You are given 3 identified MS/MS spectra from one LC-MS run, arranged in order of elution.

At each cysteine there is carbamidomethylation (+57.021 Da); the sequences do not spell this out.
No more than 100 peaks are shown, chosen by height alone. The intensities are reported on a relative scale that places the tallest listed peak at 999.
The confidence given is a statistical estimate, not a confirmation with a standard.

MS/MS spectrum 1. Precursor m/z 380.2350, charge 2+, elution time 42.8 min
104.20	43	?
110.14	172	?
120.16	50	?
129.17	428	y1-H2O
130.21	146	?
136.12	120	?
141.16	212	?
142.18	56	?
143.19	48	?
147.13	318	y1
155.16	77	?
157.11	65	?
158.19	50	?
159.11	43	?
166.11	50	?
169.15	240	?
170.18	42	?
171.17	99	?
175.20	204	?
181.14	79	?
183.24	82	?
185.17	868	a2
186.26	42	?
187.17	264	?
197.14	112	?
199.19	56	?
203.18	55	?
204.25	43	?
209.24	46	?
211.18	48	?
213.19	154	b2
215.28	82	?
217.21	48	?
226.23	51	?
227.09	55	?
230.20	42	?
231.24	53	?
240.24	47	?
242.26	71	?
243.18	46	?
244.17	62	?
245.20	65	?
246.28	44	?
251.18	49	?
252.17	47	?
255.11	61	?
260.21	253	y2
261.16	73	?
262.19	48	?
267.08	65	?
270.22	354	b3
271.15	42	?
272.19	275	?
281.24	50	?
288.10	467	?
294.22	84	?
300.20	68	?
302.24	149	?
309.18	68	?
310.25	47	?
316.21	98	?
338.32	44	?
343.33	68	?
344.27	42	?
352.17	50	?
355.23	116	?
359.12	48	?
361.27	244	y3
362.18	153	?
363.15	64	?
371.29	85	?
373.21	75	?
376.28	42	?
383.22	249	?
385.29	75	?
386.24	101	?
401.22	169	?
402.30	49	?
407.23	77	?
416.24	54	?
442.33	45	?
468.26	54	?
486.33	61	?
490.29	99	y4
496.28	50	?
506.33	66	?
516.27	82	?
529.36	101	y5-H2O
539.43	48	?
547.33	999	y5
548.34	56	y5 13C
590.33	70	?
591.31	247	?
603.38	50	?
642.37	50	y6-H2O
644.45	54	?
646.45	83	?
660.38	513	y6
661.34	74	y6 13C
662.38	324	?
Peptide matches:
1. VLGETIK (confidence 99%)

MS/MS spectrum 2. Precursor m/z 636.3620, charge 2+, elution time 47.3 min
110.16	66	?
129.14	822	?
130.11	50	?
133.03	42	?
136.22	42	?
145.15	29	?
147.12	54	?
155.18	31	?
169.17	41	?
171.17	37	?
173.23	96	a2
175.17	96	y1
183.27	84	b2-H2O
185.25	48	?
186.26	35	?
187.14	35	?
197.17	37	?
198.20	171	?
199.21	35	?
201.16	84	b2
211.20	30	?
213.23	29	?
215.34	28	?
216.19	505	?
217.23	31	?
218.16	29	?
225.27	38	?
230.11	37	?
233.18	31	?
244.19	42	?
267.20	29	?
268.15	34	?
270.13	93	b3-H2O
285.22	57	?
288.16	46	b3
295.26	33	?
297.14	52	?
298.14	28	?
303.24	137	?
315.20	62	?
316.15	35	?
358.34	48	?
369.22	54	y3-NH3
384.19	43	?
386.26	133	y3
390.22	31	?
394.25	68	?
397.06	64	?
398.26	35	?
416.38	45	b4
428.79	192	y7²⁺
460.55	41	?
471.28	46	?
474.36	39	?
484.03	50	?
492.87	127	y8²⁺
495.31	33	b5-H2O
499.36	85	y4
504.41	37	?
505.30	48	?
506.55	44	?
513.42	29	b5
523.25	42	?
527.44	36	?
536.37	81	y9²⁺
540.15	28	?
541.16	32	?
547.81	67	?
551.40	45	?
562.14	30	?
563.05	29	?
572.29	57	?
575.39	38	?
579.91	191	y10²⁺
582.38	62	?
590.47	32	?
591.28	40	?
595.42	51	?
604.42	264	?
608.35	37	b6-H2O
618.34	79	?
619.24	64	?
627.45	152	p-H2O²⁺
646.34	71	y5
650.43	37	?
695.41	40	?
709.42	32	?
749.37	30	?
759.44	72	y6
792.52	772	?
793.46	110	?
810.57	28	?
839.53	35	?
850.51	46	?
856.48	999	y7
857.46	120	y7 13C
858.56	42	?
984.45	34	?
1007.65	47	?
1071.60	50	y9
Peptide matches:
1. ISSKPLM(+15.99)LPNR (confidence 99%)

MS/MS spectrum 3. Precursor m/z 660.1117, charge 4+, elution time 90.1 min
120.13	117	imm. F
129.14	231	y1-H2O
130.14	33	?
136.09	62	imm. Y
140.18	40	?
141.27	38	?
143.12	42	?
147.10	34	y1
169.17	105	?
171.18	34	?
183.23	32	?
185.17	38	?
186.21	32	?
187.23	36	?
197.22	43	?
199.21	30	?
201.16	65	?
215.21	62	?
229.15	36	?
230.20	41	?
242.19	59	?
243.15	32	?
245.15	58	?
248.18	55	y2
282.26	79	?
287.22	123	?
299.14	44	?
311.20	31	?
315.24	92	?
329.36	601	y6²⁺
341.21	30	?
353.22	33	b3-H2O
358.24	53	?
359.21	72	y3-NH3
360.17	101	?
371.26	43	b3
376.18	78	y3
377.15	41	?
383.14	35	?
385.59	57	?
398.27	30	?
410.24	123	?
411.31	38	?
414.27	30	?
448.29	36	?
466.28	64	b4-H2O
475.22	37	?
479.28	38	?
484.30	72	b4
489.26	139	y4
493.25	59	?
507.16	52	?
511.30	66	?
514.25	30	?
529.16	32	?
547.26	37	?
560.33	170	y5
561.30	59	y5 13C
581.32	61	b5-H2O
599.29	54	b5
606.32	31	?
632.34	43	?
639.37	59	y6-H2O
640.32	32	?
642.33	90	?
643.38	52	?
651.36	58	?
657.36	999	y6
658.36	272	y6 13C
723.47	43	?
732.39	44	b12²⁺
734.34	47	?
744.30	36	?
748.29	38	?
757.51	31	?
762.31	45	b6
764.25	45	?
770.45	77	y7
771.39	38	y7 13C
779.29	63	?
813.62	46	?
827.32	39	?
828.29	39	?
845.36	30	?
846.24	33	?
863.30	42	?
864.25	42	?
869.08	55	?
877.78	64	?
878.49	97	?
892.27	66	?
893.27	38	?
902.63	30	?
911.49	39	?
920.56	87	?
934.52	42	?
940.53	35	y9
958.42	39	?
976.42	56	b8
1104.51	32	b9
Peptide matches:
1. ELKLDYTLKPM(+15.99)DFSGIIPALQTK (confidence 99%)

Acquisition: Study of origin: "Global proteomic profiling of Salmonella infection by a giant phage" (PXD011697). Species sampled: Salmonella phage SPN3US. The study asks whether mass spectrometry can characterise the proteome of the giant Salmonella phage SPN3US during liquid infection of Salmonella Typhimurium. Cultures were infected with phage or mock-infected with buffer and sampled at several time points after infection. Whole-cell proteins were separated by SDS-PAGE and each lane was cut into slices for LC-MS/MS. Experimental condition: material: cells; medium: M9CA medium with glucose. Protein cleavage by trypsin. Instrument used: Orbitrap Fusion Lumos. Fragment tolerance: 0.5 m/z.